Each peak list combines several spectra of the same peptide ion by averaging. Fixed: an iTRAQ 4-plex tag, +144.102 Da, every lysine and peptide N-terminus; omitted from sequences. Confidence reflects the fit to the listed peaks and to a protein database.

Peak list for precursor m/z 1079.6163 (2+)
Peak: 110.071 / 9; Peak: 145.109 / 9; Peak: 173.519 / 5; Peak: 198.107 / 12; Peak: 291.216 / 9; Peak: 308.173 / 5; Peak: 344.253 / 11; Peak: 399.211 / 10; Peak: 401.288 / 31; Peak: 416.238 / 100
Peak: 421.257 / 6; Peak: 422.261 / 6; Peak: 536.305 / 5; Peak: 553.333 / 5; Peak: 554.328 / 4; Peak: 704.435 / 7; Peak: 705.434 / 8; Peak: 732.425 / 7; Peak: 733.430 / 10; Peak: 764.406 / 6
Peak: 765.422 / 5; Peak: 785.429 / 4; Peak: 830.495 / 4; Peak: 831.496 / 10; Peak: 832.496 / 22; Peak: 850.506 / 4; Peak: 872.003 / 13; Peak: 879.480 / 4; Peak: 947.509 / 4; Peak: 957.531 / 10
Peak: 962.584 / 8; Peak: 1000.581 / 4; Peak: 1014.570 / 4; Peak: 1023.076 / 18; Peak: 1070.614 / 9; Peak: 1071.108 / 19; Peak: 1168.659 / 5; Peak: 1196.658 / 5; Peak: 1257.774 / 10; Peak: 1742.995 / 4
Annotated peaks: {"401.288": "y3 +RII", "962.584": "y8", "1257.774": "y11 +PVV", "1742.995": "y15", "872.003": "y15++", "416.238": "b2 +RD", "1196.658": "b9", "765.422": "b12++ +PVH", "879.480": "b14++ +LD", "957.531": "b15++ +R", "399.211": "b2-NH3", "1168.659": "a9", "1070.614": "precursor-H2O++", "1071.108": "precursor-NH3++", "110.071": "imm(H)", "145.109": "cleaved tag"}
Possible identities: {"RDPPQYPVVPVHLDRII": 0.90}
Mods: only the fixed ones
Intensity explained: 58%
Cleavages seen: 6 of 16

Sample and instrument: Material from Plasmodium falciparum was analysed. The data were collected using HCD fragmentation.